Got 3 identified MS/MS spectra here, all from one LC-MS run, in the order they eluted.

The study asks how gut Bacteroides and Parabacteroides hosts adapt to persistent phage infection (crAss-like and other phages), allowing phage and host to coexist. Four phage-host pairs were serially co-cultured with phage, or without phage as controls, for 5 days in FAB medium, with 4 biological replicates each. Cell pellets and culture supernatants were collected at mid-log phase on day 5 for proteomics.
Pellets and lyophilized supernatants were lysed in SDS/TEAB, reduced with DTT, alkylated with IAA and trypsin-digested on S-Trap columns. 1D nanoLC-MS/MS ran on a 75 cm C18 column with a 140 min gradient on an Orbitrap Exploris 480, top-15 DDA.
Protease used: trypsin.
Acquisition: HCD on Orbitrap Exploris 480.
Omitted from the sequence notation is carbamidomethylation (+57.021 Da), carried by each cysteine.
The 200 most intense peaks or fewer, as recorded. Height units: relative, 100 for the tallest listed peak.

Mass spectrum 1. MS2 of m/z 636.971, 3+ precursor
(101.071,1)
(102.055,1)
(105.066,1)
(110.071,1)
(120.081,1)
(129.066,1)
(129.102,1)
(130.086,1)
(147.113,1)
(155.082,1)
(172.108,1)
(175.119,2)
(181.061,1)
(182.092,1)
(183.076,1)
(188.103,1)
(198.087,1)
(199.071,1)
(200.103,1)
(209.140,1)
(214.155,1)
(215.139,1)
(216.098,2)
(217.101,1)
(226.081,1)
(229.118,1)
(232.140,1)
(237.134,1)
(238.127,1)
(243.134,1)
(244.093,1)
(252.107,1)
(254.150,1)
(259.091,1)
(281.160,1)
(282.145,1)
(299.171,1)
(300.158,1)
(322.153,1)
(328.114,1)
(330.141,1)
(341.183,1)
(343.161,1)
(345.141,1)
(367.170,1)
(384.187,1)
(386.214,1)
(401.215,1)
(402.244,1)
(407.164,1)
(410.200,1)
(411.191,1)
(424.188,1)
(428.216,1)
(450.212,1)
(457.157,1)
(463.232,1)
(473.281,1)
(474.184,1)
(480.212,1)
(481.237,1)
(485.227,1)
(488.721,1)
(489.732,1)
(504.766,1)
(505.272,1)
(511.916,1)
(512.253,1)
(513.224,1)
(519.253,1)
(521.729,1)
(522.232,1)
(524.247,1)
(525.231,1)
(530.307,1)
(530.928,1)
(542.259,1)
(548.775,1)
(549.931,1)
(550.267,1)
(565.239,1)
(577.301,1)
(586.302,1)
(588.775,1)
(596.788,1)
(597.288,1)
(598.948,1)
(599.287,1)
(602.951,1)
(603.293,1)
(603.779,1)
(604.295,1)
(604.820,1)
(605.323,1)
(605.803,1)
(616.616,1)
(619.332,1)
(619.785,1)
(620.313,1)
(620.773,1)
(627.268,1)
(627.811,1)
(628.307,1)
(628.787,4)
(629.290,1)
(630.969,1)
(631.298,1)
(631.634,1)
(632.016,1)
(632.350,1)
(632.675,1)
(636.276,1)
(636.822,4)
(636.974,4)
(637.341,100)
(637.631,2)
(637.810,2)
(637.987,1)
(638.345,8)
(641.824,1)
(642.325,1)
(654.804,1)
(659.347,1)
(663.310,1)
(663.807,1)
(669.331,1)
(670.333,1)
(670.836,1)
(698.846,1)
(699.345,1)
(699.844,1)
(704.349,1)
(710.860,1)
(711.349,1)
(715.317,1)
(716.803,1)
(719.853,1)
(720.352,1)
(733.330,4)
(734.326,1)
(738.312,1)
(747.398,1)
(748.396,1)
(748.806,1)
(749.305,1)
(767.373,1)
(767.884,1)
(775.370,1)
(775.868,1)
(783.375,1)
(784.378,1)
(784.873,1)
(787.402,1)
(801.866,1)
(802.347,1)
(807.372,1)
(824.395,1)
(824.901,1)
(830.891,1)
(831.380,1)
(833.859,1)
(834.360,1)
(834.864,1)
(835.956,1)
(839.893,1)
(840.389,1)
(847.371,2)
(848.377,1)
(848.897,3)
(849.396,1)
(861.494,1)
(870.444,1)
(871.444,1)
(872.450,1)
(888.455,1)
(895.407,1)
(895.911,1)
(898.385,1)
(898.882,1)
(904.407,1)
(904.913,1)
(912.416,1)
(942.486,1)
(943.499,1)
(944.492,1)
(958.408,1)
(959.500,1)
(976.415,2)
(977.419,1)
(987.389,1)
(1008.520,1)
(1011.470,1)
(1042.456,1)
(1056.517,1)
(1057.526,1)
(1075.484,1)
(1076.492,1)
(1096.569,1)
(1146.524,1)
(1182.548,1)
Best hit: GGFGGHGGPGGPGGRPGGFGGGR
Confidence in the match: 90%
Calculated monoisotopic mass: 1907.8888 Da
Explained intensity: 6%
Order taken from the database: G1-F3, P9-G14, P16-G21
Fragment matches:
| m/z | ion |
|---|---|
| 636.974 | precursor+++ |
| 175.119 | y1 |
| 698.846 | y17++ |
| 699.345 | y17++ iso1 |
| 110.071 | imm. H |
| 630.969 | precursor-H2O+++ |
| 631.298 | precursor-H2O+++ iso1 |
| 699.844 | y17++ iso2 |
| 549.931 | y20+++ |
| 801.866 | b20-H2O++ |
| 513.224 | b6 |
| 641.824 | y15++ |
| 525.231 | b14++ |
| 767.373 | y18++ |
| 642.325 | y15++ iso1 |
| 232.140 | y2 |
| 120.081 | imm. F |
| 631.634 | precursor-H2O+++ iso2 |
| 550.267 | y20+++ iso1 |
| 704.349 | y8 |
| 485.227 | a6 |
| 824.395 | y20++ |
| 824.901 | y20++ iso1 |
| 627.268 | b8 |
Probably co-isolated: QAVENPADGAM(+15.99)R, charge 2, m/z 637.79; its peaks: b2 200.103, b3 299.171, y2 322.153, b4 428.216, y4 450.212, b5 542.259, y5 565.239, y6 636.276, y7 733.330, y8 847.371, y9 976.415, y10 1075.484, y11 1146.524

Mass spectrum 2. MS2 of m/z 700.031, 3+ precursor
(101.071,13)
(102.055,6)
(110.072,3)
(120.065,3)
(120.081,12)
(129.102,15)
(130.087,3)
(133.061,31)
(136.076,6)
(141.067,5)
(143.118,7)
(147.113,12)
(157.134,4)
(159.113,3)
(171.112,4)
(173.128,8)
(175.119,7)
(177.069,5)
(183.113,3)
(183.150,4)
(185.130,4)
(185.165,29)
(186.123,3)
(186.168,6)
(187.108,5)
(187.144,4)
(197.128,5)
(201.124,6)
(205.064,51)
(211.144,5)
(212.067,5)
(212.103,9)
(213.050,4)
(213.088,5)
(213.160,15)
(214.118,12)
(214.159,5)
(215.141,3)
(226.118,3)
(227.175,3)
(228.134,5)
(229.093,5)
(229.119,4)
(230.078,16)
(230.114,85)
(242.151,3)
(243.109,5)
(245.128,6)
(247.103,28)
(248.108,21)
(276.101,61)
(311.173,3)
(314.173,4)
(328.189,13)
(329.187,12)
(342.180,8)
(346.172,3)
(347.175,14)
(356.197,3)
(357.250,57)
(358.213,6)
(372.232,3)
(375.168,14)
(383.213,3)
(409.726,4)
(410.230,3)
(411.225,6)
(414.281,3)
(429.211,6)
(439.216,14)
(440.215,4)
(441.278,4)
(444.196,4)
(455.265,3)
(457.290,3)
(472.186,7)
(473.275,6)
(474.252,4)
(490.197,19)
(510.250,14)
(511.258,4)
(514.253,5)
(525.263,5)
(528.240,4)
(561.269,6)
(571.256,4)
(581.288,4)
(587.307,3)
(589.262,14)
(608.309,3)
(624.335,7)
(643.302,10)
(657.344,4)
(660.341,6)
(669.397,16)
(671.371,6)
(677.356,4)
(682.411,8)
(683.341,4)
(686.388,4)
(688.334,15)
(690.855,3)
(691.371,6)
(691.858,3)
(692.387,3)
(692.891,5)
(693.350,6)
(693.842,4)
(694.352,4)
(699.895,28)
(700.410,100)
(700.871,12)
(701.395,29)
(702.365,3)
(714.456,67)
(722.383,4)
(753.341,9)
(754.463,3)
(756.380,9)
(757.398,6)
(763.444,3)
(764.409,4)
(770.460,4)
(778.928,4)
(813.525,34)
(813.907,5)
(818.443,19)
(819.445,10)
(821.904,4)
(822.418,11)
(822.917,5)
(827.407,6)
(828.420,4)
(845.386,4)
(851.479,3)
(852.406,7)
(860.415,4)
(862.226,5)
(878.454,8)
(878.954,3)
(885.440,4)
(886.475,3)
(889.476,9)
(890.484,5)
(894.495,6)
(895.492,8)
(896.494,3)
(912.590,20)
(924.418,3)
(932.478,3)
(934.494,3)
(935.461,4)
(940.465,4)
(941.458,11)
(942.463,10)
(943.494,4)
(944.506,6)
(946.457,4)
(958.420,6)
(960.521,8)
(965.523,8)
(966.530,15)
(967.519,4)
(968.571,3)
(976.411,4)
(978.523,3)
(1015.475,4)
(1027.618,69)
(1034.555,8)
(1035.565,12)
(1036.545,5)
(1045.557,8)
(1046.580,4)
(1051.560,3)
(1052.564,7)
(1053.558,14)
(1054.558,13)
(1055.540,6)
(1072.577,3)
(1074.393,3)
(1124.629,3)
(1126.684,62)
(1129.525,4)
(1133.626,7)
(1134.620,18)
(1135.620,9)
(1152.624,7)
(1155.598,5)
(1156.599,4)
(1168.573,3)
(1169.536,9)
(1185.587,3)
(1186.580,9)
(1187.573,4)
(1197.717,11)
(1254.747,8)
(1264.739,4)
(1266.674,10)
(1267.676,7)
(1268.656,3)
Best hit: VNQIGSLTETLNAIEMAHR isolated at M+1
Confidence in the match: 90%
Calculated monoisotopic mass: 2096.0684 Da
Explained intensity: 8%
Order taken from the database: V1-N2, G5-L7, T8-E9, T10-L11, A17-H18
Fragment matches:
| m/z | ion |
|---|---|
| 101.071 | imm. Q |
| 214.118 | b2 |
| 941.458 | y8 |
| 942.463 | y8 iso1 |
| 643.302 | y5 |
| 756.380 | y6 |
| 878.454 | y16++ |
| 342.180 | b3 |
| 175.119 | y1 |
| 827.407 | y7 |
| 693.350 | y12++ |
| 102.055 | imm. E |
| 1036.545 | y9-H2O |
| 1155.598 | y10 |
| 514.253 | y4 |
| 821.904 | y15++ |
| 1156.599 | y10 iso1 |
| 878.954 | y16++ iso1 |
| 383.213 | y3 |
| 455.265 | b4 |
| 110.072 | imm. H |
| 186.123 | a2 |
| 924.418 | y8-NH3 |

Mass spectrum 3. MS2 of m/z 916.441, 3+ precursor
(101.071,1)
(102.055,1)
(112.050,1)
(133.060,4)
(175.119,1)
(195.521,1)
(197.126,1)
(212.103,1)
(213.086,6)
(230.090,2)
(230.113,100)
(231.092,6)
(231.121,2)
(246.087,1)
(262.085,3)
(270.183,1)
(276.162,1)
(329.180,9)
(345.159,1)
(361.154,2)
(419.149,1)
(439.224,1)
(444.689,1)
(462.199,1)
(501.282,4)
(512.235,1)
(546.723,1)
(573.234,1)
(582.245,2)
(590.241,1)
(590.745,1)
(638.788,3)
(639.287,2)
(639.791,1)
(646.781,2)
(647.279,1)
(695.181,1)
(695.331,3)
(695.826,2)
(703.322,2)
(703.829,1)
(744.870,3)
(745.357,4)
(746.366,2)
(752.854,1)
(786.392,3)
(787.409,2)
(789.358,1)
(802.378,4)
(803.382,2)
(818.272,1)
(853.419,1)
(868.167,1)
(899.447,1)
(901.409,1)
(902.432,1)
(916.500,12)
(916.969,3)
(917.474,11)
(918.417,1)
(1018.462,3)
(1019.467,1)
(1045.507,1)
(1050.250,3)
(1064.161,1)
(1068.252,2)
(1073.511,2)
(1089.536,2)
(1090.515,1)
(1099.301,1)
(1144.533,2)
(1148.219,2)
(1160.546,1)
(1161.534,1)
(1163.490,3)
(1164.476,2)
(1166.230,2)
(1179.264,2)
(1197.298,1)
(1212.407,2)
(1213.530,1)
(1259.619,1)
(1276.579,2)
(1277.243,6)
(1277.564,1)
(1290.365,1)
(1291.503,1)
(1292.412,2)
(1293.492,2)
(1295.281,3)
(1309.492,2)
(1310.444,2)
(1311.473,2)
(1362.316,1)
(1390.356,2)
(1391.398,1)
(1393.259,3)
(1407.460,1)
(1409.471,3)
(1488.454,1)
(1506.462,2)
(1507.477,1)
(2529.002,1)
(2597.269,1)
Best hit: NM(+15.99)VTGAAQMDGAIIVVAATDGPM(+15.99)PQTR
Confidence in the match: 90%
Calculated monoisotopic mass: 2746.3088 Da
Explained intensity: 12%
Order taken from the database: N1-M2, G5-Q8, M9-A12, I14-V15, T19-D20, P22-M23, P24-Q25
Fragment matches:
| m/z | ion |
|---|---|
| 745.357 | y6 |
| 501.282 | y4 |
| 802.378 | y7 |
| 262.085 | b2 |
| 1018.462 | y9 |
| 1163.490 | b12 |
| 746.366 | y6 iso1 |
| 803.382 | y7 iso1 |
| 1276.579 | b13 |
| 361.154 | b3 |
| 1019.467 | y9 iso1 |
| 462.199 | b4 |
| 1160.546 | y11 |
| 1259.619 | y12 |
| 276.162 | y2 |
| 853.419 | y8-CH4SO |
| 175.119 | y1 |
| 789.358 | b8 |
| 101.071 | imm. Q |
| 573.234 | b6-NH3 |